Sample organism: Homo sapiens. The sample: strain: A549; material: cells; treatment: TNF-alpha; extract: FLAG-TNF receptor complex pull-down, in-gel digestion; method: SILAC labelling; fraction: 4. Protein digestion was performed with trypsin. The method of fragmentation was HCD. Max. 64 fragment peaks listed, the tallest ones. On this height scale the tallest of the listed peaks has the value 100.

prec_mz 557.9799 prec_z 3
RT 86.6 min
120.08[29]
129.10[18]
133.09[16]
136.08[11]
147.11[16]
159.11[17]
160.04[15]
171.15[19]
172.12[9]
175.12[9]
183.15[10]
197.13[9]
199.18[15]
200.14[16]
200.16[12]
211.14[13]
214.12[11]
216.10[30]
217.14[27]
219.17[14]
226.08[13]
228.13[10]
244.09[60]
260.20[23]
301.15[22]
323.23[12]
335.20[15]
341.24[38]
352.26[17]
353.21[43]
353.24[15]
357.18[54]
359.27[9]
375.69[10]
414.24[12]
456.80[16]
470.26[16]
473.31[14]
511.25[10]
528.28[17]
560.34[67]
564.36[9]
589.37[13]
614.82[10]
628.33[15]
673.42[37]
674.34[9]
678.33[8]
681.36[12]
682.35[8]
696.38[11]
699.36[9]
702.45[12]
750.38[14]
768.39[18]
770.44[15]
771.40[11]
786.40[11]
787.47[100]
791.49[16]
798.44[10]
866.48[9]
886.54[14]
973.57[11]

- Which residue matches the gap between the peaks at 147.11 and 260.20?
  For a gap of 113.09, the match is leucine or isoleucine (L/I), with residue mass 113.08.

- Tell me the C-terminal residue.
  K (lysine).

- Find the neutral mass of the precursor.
  It is 1670.918 Da, since (m/z − 1.00728) × 3 gives that value.

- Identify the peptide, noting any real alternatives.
  NELLGTASVNLSNVLK
How sure: firm

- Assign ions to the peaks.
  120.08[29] unassigned
129.10[18] y(1)-H2O
133.09[16] unassigned
136.08[11] unassigned
147.11[16] y(1)
159.11[17] unassigned
160.04[15] unassigned
171.15[19] unassigned
172.12[9] unassigned
175.12[9] unassigned
183.15[10] unassigned
197.13[9] unassigned
199.18[15] unassigned
200.14[16] internal NL-CO
200.16[12] unassigned
211.14[13] unassigned
214.12[11] internal VN
216.10[30] a(2)
217.14[27] unassigned
219.17[14] unassigned
226.08[13] b(2)-H2O
228.13[10] internal NL
244.09[60] b(2)
260.20[23] y(2)
301.15[22] internal SVN
323.23[12] unassigned
335.20[15] unassigned
341.24[38] unassigned
352.26[17] unassigned
353.21[43] unassigned
353.24[15] unassigned
357.18[54] b(3)
359.27[9] y(3)
375.69[10] unassigned
414.24[12] internal SVNL
456.80[16] unassigned
470.26[16] b(4)
473.31[14] y(4)
511.25[10] unassigned
528.28[17] unassigned
560.34[67] y(5)
564.36[9] unassigned
589.37[13] unassigned
614.82[10] unassigned
628.33[15] b(6)
673.42[37] y(6)
674.34[9] unassigned
678.33[8] unassigned
681.36[12] b(7)-H2O
682.35[8] b(7)-NH3
696.38[11] unassigned
699.36[9] b(7)
702.45[12] unassigned
750.38[14] unassigned
768.39[18] b(8)-H2O
770.44[15] y(7)-NH3
771.40[11] unassigned
786.40[11] b(8)
787.47[100] y(7)
791.49[16] unassigned
798.44[10] unassigned
866.48[9] unassigned
886.54[14] y(8)
973.57[11] y(9)